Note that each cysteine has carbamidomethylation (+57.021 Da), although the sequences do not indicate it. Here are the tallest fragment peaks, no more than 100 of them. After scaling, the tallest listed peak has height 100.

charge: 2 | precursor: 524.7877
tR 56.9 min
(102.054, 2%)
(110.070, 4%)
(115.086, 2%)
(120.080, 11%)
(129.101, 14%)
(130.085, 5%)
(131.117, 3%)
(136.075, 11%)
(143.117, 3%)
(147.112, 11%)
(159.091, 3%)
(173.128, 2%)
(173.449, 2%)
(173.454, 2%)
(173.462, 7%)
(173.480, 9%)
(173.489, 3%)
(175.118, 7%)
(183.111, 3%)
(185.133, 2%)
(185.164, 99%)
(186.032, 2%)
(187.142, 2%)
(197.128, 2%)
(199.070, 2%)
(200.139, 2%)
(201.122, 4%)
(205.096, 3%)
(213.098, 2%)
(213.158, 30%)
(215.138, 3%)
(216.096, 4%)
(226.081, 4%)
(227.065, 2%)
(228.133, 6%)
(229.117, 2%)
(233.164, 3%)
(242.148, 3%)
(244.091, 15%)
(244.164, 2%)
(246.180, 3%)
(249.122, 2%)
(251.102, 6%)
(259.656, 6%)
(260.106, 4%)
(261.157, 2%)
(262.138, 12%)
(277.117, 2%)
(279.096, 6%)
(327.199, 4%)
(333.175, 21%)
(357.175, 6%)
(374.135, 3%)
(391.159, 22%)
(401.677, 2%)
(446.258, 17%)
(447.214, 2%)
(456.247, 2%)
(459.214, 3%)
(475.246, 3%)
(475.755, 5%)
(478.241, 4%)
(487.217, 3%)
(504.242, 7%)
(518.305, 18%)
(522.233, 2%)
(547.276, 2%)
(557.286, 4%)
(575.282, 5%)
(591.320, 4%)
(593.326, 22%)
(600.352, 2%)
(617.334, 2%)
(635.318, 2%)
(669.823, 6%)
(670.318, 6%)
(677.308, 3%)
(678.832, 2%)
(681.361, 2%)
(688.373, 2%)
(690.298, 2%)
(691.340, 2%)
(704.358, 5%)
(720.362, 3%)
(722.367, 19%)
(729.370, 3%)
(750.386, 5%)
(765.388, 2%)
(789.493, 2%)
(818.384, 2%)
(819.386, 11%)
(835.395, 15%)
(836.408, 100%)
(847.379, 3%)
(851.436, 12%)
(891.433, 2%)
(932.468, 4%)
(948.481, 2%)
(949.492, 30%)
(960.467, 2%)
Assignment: VLNEFLADK
Probability correct: 0.99
Mods: none; Calculated mass: 1047.5601 Da; Mass error: +0.7 ppm; Backbone bonds with an ion: 8 of 8; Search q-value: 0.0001; From protein: Elongation factor 1-beta (ROHU_015529, A0A498NP09); Position in protein: 14-22; Residues whose order the peaks leave open: none
Ion assignments: 147.112 -> y1, 262.138 -> y2, 333.175 -> y3, 446.258 -> y4, 593.326 -> y5, 722.367 -> y6, 836.408 -> y7, 949.492 -> y8, 475.246 -> y8^2, 213.158 -> b2, 327.199 -> b3, 456.247 -> b4, 129.101 -> y1-18, 130.085 -> y1-17, 704.358 -> y6-18, 819.386 -> y7-17, 932.468 -> y8-17, 185.164 -> a2, 200.139 -> int. LN-28, 216.096 -> int. NE-28, 226.081 -> int. NE-18, 228.133 -> int. LN, 233.164 -> int. FL-28, 244.091 -> int. NE, 249.122 -> int. EF-28, 261.157 -> int. FL, 277.117 -> int. EF, 357.175 -> int. LNE, 391.159 -> int. NEF, 504.242 -> int. LNEF, 102.054 -> Imm-E, 120.080 -> Imm-F

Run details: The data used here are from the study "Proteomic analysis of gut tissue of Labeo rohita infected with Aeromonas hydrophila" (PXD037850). In terms of species, the sample is from Labeo rohita. Recorded for this sample: material: intestine tissue; treatment: vehicle (PBS injection); time: 48 hours post infection. The peptides result from digestion with trypsin. Run on Orbitrap Fusion, fragmented with HCD.